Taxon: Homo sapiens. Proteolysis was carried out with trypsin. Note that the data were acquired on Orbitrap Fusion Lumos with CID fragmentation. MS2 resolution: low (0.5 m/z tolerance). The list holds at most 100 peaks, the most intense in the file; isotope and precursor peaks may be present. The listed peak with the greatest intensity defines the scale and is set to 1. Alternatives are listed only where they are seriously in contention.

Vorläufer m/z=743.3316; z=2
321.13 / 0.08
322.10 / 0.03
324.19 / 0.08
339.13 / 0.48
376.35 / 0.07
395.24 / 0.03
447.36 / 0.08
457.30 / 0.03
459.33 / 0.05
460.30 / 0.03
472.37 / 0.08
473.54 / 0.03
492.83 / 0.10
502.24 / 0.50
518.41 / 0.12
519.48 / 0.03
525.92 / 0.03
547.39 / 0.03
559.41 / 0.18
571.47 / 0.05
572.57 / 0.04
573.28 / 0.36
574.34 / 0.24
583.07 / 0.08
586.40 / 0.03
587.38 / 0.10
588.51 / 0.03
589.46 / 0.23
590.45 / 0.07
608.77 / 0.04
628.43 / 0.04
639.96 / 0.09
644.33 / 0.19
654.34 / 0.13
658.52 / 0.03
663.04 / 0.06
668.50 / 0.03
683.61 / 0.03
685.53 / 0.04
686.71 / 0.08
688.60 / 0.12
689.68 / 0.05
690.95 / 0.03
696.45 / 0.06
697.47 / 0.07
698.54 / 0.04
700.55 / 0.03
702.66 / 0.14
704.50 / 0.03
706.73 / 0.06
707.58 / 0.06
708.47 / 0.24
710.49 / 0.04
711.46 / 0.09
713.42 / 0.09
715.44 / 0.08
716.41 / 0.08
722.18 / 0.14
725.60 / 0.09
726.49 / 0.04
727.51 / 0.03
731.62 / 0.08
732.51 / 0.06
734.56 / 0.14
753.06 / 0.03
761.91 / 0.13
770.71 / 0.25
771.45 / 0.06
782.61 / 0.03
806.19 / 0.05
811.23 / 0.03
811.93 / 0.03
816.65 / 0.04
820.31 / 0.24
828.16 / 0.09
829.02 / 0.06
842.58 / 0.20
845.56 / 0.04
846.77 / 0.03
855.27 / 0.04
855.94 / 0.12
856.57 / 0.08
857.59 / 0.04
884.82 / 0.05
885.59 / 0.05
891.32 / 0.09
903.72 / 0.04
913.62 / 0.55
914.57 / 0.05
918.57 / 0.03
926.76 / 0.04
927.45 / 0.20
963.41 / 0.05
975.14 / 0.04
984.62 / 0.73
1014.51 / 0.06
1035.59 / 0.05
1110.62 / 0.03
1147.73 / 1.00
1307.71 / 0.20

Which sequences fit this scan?
#1 [TMT6plex]-ELSPDAAAYC[Carbamidomethyl]C[Carbamidomethyl] (99%)

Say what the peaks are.
339.13  y2
502.24  y3
573.28  y4
644.33  y5
715.44  y6
927.45  y8
1014.51  y9
472.37  b2
559.41  b3
771.45  b5
842.58  b6
913.62  b7
984.62  b8
1147.73  b9
1307.71  b10
321.13  y2-H2O
628.43  a4
734.56  prec-H2O 2+
473.54  b2 13C
914.57  b7 13C

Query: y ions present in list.
y2, y3, y4, y5, y6, y8 and y9.

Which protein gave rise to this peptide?
NAD kinase (NADK, O95544), residues 13 to 23.